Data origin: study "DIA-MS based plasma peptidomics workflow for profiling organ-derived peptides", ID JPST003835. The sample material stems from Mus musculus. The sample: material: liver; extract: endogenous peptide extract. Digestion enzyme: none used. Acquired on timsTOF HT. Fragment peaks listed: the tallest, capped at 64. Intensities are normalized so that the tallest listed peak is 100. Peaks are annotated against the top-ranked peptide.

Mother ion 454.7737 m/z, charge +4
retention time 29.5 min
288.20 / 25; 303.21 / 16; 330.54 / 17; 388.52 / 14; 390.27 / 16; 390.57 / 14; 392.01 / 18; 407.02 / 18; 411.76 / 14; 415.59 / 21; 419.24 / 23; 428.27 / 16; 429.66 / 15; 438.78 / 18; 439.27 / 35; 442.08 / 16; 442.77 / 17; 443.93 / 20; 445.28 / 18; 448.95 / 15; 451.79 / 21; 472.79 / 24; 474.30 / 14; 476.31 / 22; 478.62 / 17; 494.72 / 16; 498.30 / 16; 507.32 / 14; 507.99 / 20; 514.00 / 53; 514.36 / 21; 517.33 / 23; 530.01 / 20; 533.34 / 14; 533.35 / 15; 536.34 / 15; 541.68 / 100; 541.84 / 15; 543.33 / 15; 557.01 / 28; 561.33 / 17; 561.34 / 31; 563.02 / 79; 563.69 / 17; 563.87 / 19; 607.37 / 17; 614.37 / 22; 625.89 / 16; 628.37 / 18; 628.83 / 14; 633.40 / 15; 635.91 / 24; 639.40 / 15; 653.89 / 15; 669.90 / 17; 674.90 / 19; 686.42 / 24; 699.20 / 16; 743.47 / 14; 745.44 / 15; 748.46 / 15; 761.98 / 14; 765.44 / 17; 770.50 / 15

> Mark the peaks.
* 288.20 = y(2)
* 438.78 = precursor-64^4
* 442.77 = y(8)-17^2
* 474.30 = y(4)
* 476.31 = y(12)^3
* 514.00 = y(13)^3
* 543.33 = y(5)-18
* 561.34 = y(5)
* 563.02 = y(14)^3
* 614.37 = y(6)-18
* 628.37 = b(10)^2
* 635.91 = y(11)^2
* 745.44 = y(7)
* 761.98 = y(13)-17^2
* 770.50 = y(13)^2

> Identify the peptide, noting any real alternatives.
[+42.0106]-SM[+15.9949]LRLQKRLASSVLR
Chance of being right: 0.99

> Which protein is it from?
Large ribosomal subunit protein eL19 (Rpl19, P84099), residues 2 to 16.

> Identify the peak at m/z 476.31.
m/z 476.31 corresponds to y(12)^3, i.e. the last 12 residues (RLQKRLASSVLR), charge 3+.

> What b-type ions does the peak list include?
b10.